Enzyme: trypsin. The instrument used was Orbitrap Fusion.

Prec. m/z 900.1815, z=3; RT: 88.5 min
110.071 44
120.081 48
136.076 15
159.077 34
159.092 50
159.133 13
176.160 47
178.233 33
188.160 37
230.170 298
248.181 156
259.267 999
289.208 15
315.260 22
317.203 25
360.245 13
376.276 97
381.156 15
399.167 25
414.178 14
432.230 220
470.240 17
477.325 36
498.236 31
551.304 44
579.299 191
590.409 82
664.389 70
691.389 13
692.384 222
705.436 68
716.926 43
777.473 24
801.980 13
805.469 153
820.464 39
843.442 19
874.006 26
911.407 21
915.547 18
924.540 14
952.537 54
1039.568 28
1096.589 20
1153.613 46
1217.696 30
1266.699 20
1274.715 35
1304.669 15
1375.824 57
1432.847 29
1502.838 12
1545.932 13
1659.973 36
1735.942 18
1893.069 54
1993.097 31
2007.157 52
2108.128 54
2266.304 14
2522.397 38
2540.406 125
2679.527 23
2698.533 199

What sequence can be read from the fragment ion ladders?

Precursor m/z 900.1815 at 3+ works out to 2697.523 Da neutral mass.

y ladder, starting at 19.018 for water plus a proton, read from the C-terminus:
y1 376.276: +357.258 = K(+229.16)
y2 477.325: +101.049 = T
y3 590.409: +113.084 = L/I
y4 705.436: +115.027 = D
y5 820.464: +115.028 = D
y ion 1375.824: +555.360 = an open gap
y ion 1432.847: +57.023 = G
y ion 1545.932: +113.085 = L/I
y ion 1659.973: +114.041 = a mass that would fit N, or G + G
y ion 2007.157: +347.184 = an open gap
Mass difference, last y ion to MH+: 691.37 = an open gap

b series | from N-terminus | start H+ (1.007):
b1 317.203: +316.196 = S with the terminal +229.16
b2 432.230: +115.027 = D
b3 579.299: +147.069 = F
b4 692.384: +113.085 = L/I
b5 805.469: +113.085 = L/I
b6 952.537: +147.068 = F
b7 1039.568: +87.031 = S
b8 1096.589: +57.021 = G
b9 1153.613: +57.024 = G
b10 1266.699: +113.086 = L/I

These steps get as far as (+229.16)-SDFLLFSGGLG[555.360 Da]DDLTK(+229.16), leaving the gaps open. Each L may be isoleucine.

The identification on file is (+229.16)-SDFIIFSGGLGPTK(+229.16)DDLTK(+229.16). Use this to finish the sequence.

- PTK(+229.16): calculated 555.358, observed 555.360
Calculated mass 2697.520 Da; observed 2697.523 Da.

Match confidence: high, 99%
Identified fragments: 120.081 [immonium F] | 230.170 [whole tag] | 289.208 [a1] | 317.203 [b1] | 376.276 [y1] | 432.230 [b2] | 477.325 [y2] | 551.304 [a3] | 579.299 [b3] | 590.409 [y3] | 664.389 [a4] | 692.384 [b4] | 705.436 [y4] | 716.926 [y9^2+] | 777.473 [a5] | 801.980 [y11^2+] | 805.469 [b5] | 820.464 [y5] | 874.006 [y13^2+] | 924.540 [a6] | 952.537 [b6] | 1039.568 [b7] | 1096.589 [b8] | 1153.613 [b9] | 1266.699 [b10] | 1375.824 [y8] | 1432.847 [y9] | 1545.932 [y10] | 1659.973 [y12] | 2007.157 [y15] | 2698.533 [parent]